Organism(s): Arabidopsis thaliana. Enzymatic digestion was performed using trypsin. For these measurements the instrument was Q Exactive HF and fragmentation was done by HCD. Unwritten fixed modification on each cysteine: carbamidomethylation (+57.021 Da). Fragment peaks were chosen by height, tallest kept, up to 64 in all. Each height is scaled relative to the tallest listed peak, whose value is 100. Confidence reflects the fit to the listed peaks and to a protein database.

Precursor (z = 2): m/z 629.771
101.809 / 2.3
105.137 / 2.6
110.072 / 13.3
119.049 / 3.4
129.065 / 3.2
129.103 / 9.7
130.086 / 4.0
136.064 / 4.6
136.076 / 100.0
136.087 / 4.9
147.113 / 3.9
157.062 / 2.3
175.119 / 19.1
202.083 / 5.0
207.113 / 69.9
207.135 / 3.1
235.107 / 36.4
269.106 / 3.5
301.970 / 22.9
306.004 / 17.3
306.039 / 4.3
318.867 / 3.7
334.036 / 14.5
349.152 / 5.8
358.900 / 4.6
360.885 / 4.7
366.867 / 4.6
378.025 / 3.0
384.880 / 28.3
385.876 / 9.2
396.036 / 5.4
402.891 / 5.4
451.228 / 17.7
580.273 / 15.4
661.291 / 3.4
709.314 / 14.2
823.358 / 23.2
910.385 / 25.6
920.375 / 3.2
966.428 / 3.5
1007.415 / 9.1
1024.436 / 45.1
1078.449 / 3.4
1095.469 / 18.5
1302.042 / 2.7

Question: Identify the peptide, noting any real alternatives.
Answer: YANSNEEFER, probability 99%

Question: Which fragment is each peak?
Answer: 136.076 = imm Y, 175.119 = y1, 202.083 = int(NS), 207.113 = a2, 235.107 = b2, 349.152 = b3, 451.228 = y3, 580.273 = y4, 709.314 = y5, 823.358 = y6, 910.385 = y7, 1007.415 = y8-NH3, 1024.436 = y8, 1078.449 = y9-NH3, 1095.469 = y9

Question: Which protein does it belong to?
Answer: Peroxidase 64 (PER64, Q43872), residues 281 to 290 (shared; other genes: 4).

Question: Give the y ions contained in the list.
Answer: y1, y3, y4, y5, y6, y7, y8 and y9.

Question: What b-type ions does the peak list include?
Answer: b2 and b3.

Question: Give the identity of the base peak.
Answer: At m/z 136.076: imm Y, corresponding to the immonium ion of tyrosine.